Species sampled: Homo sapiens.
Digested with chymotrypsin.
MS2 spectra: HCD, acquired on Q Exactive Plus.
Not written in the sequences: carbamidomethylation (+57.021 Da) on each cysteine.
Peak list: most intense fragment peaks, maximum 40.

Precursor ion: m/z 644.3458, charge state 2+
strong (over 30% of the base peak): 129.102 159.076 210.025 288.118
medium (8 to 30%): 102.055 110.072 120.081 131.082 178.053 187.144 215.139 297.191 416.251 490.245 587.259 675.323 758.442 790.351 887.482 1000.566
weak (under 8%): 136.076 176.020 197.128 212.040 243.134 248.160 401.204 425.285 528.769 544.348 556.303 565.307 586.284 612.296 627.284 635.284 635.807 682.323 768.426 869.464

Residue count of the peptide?
A total of 12 residues.

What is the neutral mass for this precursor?
1286.677 Da, found by subtracting 1.00728 from the m/z and multiplying the difference by 2.

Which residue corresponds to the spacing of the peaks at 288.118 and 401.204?
The step is 113.086; leucine or isoleucine (L/I) has residue mass 113.084 and matches it.

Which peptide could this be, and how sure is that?
SAEIEDVKPAKT
Estimated probability: 99%

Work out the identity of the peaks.
y1-H2O	102.06
a2	131.08
b2	159.08
y2	248.16
b3	288.12
int KPA	297.19
b4	401.20
y4	416.25
int KPAK	425.29
y5	544.35
y10-H2O^2	556.30
y10^2	565.31
y7	758.44
y8-H2O	869.46
y8	887.48
y9	1000.57